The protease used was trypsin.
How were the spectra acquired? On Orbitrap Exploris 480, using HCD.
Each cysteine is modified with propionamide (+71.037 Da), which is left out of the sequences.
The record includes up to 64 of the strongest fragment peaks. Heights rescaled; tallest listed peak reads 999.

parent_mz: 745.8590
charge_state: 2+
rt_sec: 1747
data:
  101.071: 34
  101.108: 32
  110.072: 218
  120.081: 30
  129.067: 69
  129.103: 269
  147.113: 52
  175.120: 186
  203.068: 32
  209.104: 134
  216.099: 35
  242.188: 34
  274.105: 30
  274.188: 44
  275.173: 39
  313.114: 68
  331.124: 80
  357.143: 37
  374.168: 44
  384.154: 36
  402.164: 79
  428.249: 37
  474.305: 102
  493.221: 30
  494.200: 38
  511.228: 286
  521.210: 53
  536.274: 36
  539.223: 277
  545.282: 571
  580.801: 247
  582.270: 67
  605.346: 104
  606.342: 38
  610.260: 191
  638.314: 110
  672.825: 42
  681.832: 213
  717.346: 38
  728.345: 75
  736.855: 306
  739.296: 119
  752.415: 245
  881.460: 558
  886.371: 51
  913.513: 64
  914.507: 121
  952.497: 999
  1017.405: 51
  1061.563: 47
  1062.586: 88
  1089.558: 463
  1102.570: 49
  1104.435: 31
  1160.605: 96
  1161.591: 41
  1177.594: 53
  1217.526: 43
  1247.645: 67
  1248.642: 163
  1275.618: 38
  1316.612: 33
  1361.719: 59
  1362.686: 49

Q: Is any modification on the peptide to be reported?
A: Negative.

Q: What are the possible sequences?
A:
1. GASDAHAEFMSLVR 0.99

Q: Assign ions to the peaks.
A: 101.071 a2, 110.072 imm(H), 120.081 imm(F), 129.067 b2, 175.120 y1, 203.068 int SD, 209.104 int AH, 216.099 b3, 274.105 int ASD, 274.188 y2, 313.114 b4-H2O, 331.124 b4, 374.168 a5, 384.154 b5-H2O, 402.164 b5, 474.305 y4, 511.228 a6, 521.210 b6-H2O, 536.274 y9-H2O^2, 539.223 b6, 545.282 y9^2, 580.801 y10^2, 582.270 a7, 605.346 y5, 610.260 b7, 638.314 y11^2, 672.825 y12-H2O^2, 681.832 y12^2, 717.346 y13^2, 736.855 prec-H2O^2, 739.296 b8, 752.415 y6, 881.460 y7, 886.371 b9, 952.497 y8, 1017.405 b10, 1089.558 y9, 1104.435 b11, 1160.605 y10, 1217.526 b12, 1275.618 y11, 1316.612 b13

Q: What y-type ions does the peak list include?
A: y1, y2, y4, y5, y6, y7, y8, y9, y10, y11, y12 and y13.

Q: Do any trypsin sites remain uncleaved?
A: No site was missed.

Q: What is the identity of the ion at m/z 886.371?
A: m/z 886.371 is b9: the first 9 residues (GASDAHAEF), charge 1+.

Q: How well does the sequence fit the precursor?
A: Theoretical m/z 745.8565; mass error +3.4 ppm.